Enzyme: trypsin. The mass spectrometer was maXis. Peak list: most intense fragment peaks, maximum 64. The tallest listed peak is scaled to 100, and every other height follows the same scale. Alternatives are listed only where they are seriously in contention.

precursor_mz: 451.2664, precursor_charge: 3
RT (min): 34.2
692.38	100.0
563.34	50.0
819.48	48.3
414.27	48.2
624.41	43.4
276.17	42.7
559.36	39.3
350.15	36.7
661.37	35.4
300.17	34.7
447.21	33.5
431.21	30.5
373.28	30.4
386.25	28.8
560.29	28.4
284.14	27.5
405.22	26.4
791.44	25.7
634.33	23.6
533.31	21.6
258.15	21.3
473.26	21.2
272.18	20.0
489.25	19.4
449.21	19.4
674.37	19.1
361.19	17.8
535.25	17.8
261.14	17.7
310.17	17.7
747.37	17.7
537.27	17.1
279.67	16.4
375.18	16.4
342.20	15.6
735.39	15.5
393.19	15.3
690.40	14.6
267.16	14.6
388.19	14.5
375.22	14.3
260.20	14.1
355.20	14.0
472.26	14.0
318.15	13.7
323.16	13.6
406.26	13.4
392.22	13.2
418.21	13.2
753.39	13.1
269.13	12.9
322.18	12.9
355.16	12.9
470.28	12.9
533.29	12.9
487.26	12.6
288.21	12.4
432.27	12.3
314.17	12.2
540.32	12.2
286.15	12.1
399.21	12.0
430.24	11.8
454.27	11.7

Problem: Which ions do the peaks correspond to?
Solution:
y2 +IK: 260.20
y3 +I: 373.28
y4 +W: 559.36
y6 +PY: 819.48
b2 +FK: 276.17
b3 +E: 405.22
b4 +K: 533.31
b4^2: 267.16
b3-NH3: 388.19
b4-H2O^2: 258.15

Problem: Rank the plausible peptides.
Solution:
1. FKEKPYWIIK [0.99]

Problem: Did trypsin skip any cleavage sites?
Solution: 1: after K2.

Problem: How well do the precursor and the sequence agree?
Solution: The theoretical value, m/z 451.2639, yields a relative error of +5.4 ppm.